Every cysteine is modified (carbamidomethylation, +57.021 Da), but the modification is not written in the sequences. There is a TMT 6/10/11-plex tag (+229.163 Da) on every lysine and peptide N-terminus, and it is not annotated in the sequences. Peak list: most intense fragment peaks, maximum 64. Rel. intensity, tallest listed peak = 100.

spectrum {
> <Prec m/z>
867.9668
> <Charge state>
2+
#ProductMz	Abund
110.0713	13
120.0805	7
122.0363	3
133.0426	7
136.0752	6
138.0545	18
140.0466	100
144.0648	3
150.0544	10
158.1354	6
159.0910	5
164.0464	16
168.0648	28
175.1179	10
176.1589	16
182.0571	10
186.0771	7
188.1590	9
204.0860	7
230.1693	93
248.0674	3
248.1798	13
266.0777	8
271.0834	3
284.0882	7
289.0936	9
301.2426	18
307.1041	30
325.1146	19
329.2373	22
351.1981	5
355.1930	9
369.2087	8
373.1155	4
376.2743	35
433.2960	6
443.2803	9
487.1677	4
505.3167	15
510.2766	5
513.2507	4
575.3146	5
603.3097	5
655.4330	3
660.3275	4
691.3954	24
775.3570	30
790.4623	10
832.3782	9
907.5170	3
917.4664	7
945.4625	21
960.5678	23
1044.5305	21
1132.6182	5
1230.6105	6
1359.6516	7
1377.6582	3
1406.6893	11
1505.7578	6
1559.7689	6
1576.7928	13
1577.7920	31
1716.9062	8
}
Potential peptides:
* VNCGDGLVWEK: near certain
Share of listed intensity explained: 45%
Bond coverage: 10 of 10
Protein match: Ig-like domain-containing protein (NEMVEDRAFT_v1g199615, A7RN90)
Taxon: Nematostella vectensis
Observed mass: 1733.919 Da
Order not fixed by the main ion series: none
Fragment assignments:
376.2743  y1 +K
505.3167  y2 +E
691.3954  y3 +W
790.4623  y4 +V
960.5678  y6 +GL
1132.6182  y8 +GD
1406.6893  y10 +NC
329.2373  b1 +V
443.2803  b2 +N
603.3097  b3 +C
660.3275  b4 +G
775.3570  b5 +D
832.3782  b6 +G
945.4625  b7 +L
1044.5305  b8 +V
1230.6105  b9 +W
1359.6516  b10 +E
301.2426  a1
575.3146  a3
917.4664  a7
133.0426  immonium C(cam)
159.0910  immonium W
230.1693  whole tag

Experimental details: The specimen is from Nematostella vectensis. Recorded for this sample: material: decellularized mesoglea (extracellular matrix). Protein cleavage by trypsin. Acquisition instrument: Q Exactive.